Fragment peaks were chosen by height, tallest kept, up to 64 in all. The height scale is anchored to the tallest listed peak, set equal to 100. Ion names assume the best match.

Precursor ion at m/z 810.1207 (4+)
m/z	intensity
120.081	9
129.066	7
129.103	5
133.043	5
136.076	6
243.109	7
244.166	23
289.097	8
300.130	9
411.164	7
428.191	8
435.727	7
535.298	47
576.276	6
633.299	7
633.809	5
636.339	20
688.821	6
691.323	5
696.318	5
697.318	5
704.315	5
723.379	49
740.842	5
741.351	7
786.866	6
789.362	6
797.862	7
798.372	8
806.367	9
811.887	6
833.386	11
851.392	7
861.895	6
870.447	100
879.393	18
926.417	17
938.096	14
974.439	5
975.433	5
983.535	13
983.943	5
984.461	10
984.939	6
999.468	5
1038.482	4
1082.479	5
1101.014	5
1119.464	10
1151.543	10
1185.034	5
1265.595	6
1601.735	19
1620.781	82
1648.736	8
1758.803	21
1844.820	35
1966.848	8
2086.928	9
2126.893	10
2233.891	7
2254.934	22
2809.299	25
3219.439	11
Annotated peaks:
244.166: y(2)
535.298: y(5)
636.339: y(6)
723.379: y(7)
870.447: y(8)
435.727: y(8)++
983.535: y(9)
786.866: y(14)++
879.393: y(17)++
1844.820: y(18)
2086.928: y(20)
696.318: y(20)+++
129.066: b(2)
300.130: b(4)
428.191: b(5)
1151.543: b(12)
576.276: b(12)++
1265.595: b(13)
633.299: b(13)++
697.318: b(14)++
740.842: b(15)++
797.862: b(17)++
833.386: b(18)++
861.895: b(19)++
926.417: b(20)++
1966.848: b(21)
983.943: b(21)++
2126.893: b(22)
2254.934: b(23)
129.103: y(1)-H2O
411.164: b(5)-NH3
688.821: b(14)-NH3++
789.362: b(17)-NH3++
1648.736: b(18)-NH3
1119.464: b(23)-NH3++
243.109: internal NQ
289.097: internal C(+57.02)Q
120.081: Imm-F
133.043: Imm-C(cam)
Top candidate: AGGNQSDASHLLNQSGGAGEDC(+57.02)QIFSTPGHPK (99%)
Modified residues: carbamidomethylation on C22
Calculated monoisotopic mass: 3236.4541 Da
Bond coverage: 19 of 31
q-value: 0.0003
Observed mass: 3236.454 Da
Residues whose order the peaks leave open: A1-G2, G3-N4, S6-L12, P28-H30, P31-K32

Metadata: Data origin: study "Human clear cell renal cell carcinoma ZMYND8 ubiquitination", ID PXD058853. Species sampled: Homo sapiens. Proteins were proteolysed with trypsin. Acquisition instrument: LTQ Orbitrap Elite. The software merged each recognised isotope cluster into one peak at charge 1.